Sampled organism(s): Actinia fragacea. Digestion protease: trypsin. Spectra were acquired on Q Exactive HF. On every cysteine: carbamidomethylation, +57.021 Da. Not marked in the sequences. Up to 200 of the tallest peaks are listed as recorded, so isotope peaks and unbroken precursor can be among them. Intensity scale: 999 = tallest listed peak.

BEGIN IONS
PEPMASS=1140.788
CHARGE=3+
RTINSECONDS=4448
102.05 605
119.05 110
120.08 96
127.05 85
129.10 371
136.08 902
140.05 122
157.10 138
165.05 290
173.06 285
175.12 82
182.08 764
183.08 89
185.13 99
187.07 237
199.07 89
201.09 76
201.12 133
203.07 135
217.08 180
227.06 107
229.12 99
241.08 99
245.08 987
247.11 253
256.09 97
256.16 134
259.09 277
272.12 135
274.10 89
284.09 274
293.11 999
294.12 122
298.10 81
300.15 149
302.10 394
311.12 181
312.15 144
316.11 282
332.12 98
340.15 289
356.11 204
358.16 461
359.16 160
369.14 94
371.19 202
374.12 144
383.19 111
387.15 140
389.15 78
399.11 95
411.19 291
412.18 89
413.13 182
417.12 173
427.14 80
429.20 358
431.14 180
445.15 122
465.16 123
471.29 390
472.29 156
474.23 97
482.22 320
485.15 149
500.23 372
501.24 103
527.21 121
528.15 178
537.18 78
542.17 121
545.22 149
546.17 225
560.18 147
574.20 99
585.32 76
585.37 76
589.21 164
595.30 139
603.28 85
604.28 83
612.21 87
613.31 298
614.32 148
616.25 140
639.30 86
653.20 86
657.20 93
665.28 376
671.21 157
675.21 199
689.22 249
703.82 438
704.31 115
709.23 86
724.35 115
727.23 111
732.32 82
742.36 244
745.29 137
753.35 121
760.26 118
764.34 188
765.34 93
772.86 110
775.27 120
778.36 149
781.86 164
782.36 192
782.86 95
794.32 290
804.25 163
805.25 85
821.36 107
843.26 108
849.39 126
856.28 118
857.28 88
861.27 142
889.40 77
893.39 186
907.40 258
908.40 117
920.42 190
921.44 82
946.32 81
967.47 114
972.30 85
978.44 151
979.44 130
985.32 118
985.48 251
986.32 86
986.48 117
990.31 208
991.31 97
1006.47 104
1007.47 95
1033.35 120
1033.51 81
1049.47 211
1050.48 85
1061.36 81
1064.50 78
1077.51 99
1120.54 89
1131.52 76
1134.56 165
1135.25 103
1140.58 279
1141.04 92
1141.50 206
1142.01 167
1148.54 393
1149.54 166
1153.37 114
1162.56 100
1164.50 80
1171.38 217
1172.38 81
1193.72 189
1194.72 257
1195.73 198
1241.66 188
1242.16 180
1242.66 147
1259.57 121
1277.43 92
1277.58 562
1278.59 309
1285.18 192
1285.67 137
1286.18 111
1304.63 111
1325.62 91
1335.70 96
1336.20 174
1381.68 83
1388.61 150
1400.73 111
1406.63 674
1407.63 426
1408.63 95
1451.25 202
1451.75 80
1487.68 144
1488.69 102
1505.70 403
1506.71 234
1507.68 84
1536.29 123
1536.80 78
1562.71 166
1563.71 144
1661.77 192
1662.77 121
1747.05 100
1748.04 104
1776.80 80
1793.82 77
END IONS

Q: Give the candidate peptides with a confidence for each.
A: EDLAALEKDYEEVGVDSADAEGEEEDEGDEY
Estimated probability: 90%

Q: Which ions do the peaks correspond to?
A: 293.11 (y2-H2O); 245.08 (b2); 136.08 (imm Y); 182.08 (y1); 1406.63 (b12); 102.05 (a1); 1277.58 (b11); 358.16 (b3); 703.82 (b12++); 1407.63 (b12 iso1); 1505.70 (b13); 302.10 (int DEG); 1148.54 (b10); 500.23 (b5); 129.10 (int VG-CO); 429.20 (b4); 482.22 (b5-H2O); 1278.59 (b11 iso1); 613.31 (b6); 411.19 (b4-H2O); 340.15 (b3-H2O); 173.06 (int GD); 316.11 (int DAE); 259.09 (int EE); 284.09 (int DEG-H2O); 985.48 (b9); 742.36 (b7); 187.07 (int AD); 1506.71 (b13 iso1); 1171.38 (y10); 356.11 (int EED-H2O); 371.19 (int DLAA); 1661.77 (b15); 782.36 (b14++ iso1); 311.12 (y2); 217.08 (a2); 431.14 (int EDEG); 417.12 (int DEGD); 1149.54 (b10 iso1); 1562.71 (b14); 781.86 (b14++); 1388.61 (b12-H2O); 300.15 (int DLA); 614.32 (b6 iso1); 374.12 (int EED); 1563.71 (b14 iso1); 1487.68 (b13-H2O); 387.15 (int ADAE); 595.30 (b6-H2O); 157.10 (int VG); 272.12 (int GVD); 203.07 (int DS); 256.16 (int LAA); 201.12 (int DL-CO); 465.16 (y4-H2O); 445.15 (int EGEE); 294.12 (y2-H2O iso1); 1662.77 (b15 iso1); 1259.57 (b11-H2O); 753.35 (b13++); 856.28 (y7); 985.32 (y8); 986.48 (b9 iso1); 704.31 (b12++ iso1); 724.35 (b7-H2O); 967.47 (b9-H2O); 1153.37 (y10-H2O); 727.23 (y6); 772.86 (b14-H2O++); 227.06 (b2-H2O); 501.24 (b5 iso1); 1488.69 (b13-H2O iso1); 229.12 (int DL); 185.13 (int LA); 241.08 (int EE-H2O); 256.09 (int DSA-H2O); 1408.63 (b12 iso2); 782.86 (b14++ iso2); 1120.54 (a10); 183.08 (y1 iso1); 274.10 (int DSA); 857.28 (y7 iso1); 612.21 (y5); 986.32 (y8 iso1); 639.30 (b11++); 709.23 (y6-H2O); 298.10 (int DAE-H2O); 1172.38 (y10 iso1); 1776.80 (b16); 537.18 (int DYEE); 201.09 (int AE); 585.32 (a6); 1131.52 (b10-NH3)

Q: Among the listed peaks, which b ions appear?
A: b2, b3, b4, b5, b6, b7, b9, b10, b11, b12, b13, b14, b15 and b16.